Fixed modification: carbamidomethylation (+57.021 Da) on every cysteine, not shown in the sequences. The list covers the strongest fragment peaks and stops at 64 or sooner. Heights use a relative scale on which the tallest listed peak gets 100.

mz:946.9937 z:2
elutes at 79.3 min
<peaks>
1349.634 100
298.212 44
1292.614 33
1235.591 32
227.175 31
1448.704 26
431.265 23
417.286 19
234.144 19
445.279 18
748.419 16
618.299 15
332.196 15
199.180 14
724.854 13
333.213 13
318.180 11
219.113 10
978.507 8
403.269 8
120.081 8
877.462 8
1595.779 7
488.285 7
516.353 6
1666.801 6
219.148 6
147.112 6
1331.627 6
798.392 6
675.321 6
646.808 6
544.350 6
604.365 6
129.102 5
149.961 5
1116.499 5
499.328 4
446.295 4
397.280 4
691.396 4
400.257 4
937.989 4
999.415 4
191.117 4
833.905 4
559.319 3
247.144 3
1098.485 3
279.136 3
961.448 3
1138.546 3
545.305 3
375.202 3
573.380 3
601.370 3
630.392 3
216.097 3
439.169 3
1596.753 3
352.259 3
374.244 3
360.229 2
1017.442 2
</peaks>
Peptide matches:
1) ILAFVGGPCTEGSGTIVSK 0.99
Mods: only the fixed ones
Molecular formula: C83H137N21O27S
Precursor error: +0.8 ppm
Bonds covered: 16 of 18
Residues whose order the peaks leave open: G14-T15
Assigned peaks:
imm(F) 120.081
y1-H2O 129.102
y1 147.112
AF-CO internal 191.117
a2 199.180
AF internal 219.113
FV-CO internal 219.148
b2 227.175
y2 234.144
FV internal 247.144
b3 298.212
AFV internal 318.180
LAF internal 332.196
y3 333.213
AFVG internal 375.202
a4 417.286
LAFV internal 431.265
b4 445.279
y4 446.295
a5 516.353
b5 544.350
b6 601.370
y6 604.365
y12²⁺ 618.299
y13²⁺ 646.808
y14²⁺ 675.321
y7 691.396
y15²⁺ 724.854
y8 748.419
y16²⁺ 798.392
y17²⁺ 833.905
y9 877.462
parent-H2O²⁺ 937.989
y10 978.507
y11 1138.546
y12 1235.591
y13 1292.614
y14-H2O 1331.627
y14 1349.634
y15 1448.704
y16 1595.779
y17 1666.801

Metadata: organism=Marchantia polymorpha. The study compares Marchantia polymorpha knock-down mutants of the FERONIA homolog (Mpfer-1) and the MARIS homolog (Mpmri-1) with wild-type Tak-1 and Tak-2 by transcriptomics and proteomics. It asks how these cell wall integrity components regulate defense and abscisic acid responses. The sample: run type: fraction series; material: thallus with rhizoids; pooled conditions: Tak-1, Tak-2, Mpfer-1, Mpmri-1; extract: strong cation exchange fractionation; fraction: SCX fraction 5. Peptides were produced with trypsin as the protease. How were the spectra acquired? On Q Exactive Plus, using HCD.